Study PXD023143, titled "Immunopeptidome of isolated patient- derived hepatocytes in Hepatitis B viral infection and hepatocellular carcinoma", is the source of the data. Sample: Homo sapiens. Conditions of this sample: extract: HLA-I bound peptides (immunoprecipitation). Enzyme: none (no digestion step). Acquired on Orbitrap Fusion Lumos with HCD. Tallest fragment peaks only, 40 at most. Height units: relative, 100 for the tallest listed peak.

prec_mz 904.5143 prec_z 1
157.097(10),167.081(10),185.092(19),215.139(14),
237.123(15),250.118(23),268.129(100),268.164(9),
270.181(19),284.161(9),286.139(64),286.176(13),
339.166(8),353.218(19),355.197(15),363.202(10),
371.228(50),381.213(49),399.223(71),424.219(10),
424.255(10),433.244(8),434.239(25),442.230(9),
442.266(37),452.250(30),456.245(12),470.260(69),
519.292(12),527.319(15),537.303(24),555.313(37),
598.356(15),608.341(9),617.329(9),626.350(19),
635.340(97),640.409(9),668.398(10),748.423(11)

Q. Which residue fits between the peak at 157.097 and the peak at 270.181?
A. Observed 113.084, residue mass 113.084, matched to leucine or isoleucine (L/I).

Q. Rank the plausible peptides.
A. GVIPSTLAF [99%]

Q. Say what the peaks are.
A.
- y2, 237.123
- y6, 635.340
- y7, 748.423
- b2, 157.097
- b3, 270.181
- b6, 555.313
- b7, 668.398
- y4-H2O, 433.244
- y6-H2O, 617.329
- b6-H2O, 537.303
- a6, 527.319
- PST-H2O internal, 268.129
- TLA-H2O internal, 268.164
- PST internal, 286.139
- TLA internal, 286.176
- IPST internal, 399.223
- PSTLA internal, 470.260

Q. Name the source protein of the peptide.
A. Sigma non-opioid intracellular receptor 1 (SIGMAR1, Q99720), residues 176 to 184.

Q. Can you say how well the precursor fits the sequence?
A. By calculation the m/z is 904.5138, which means an error of +0.5 ppm.